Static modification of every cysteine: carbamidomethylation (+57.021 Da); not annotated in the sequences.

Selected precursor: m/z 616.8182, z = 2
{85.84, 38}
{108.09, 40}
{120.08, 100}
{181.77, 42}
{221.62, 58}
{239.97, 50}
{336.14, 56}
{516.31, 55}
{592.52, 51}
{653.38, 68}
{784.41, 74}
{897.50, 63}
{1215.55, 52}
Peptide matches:
- MGFLMHVLER, 90%
PTMs: none
Formula: C55H89N15O13S2
Monoisotopic mass: 1231.6206 Da
Share of listed intensity explained: 56%
Protein: Uncharacterized protein (CHLRE_07g322500v5, A8I7A8)
Protein positions: 188-197
Organism: Chlamydomonas reinhardtii
Residues whose order the peaks leave open: M1-F3, V7-R10
Assigned peaks: immonium F (120.08); b3+ (336.14); y4+ (516.31); y5+ (653.38); y6+ (784.41); y7+ (897.50)

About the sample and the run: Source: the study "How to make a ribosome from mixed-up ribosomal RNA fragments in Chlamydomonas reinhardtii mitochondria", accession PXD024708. Sampled organism(s): Chlamydomonas reinhardtii. The peptides come from proteins digested with trypsin. The peptides were measured on Q Exactive.